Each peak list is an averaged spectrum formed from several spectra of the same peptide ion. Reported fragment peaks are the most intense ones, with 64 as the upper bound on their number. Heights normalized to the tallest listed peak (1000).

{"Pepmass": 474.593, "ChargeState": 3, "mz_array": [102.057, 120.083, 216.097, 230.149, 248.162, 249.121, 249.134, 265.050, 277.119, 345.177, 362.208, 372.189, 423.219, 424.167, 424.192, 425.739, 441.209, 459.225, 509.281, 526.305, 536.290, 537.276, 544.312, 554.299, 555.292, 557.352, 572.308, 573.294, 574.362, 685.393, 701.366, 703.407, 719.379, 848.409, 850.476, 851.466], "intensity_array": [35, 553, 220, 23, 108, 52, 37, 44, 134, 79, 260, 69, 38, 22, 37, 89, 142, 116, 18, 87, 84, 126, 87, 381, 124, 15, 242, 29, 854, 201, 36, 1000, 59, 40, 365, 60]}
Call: SQVGSIFEVLNTK
Estimated confidence: 99%
Intensity explained: 91%; Backbone bonds with an ion: 9 of 12
Peak annotations:
- y2, 248.162
- y3, 362.208
- y5, 574.362
- y6, 703.407
- y7, 850.476
- y7²⁺, 425.739
- y10²⁺, 554.299
- b2, 216.097
- b4, 372.189
- b5, 459.225
- b6, 572.308
- b7, 719.379
- b8, 848.409
- y2-H2O, 230.149
- y3-NH3, 345.177
- y6-H2O, 685.393
- b5-H2O, 441.209
- b6-NH3, 555.292
- b7-H2O, 701.366
- a6, 544.312
- int(FE-CO), 249.121
- int(FE), 277.119
- imm E, 102.057
- imm F, 120.083
- y7 iso1, 851.466

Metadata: Species: Zea mays. The peptide ions were fragmented by CID.